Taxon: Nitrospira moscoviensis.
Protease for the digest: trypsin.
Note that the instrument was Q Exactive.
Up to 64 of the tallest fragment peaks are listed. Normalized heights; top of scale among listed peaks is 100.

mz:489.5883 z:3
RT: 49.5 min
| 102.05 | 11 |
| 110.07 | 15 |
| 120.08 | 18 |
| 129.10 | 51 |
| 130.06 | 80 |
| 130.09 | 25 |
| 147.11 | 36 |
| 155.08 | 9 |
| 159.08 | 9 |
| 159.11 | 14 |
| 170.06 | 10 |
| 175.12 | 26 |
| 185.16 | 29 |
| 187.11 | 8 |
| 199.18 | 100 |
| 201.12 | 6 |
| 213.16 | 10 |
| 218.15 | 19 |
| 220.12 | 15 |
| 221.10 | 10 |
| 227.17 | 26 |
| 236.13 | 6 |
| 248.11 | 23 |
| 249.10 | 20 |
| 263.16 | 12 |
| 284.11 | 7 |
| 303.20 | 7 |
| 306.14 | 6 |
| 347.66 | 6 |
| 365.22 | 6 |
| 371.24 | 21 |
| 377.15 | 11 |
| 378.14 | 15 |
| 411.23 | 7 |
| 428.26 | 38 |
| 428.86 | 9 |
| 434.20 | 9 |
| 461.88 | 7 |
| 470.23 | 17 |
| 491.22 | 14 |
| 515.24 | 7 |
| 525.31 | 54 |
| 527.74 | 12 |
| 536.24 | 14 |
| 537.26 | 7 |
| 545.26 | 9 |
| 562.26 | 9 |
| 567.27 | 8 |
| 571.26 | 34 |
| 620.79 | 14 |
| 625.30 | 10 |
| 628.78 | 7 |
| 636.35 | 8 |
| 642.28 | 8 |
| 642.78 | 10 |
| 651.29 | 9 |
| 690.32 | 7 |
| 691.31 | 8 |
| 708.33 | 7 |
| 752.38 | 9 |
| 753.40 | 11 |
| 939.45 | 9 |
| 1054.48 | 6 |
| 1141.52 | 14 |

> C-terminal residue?
Lysine, K.

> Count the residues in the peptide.
Its length is 13 residues.

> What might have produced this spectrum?
LLVSDGEKEMFAK
Estimated probability: 99%
Also possible: none

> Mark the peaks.
- imm. E, 102.05
- imm. F, 120.08
- y1-H2O, 129.10
- y1-NH3, 130.09
- y1, 147.11
- a2, 199.18
- y2-NH3, 201.12
- y2, 218.15
- b2, 227.17
- y3, 365.22
- y8²⁺, 470.23
- y9²⁺, 527.74
- y10-H2O²⁺, 562.26
- y10²⁺, 571.26
- y11²⁺, 620.79
- y5, 625.30
- y6, 753.40
- y8, 939.45
- y9, 1054.48
- y10, 1141.52

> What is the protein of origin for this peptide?
Aspartyl/glutamyl-tRNA(Asn/Gln) amidotransferase subunit C (gatC, A0A0K2GFV1), residues 17 to 29.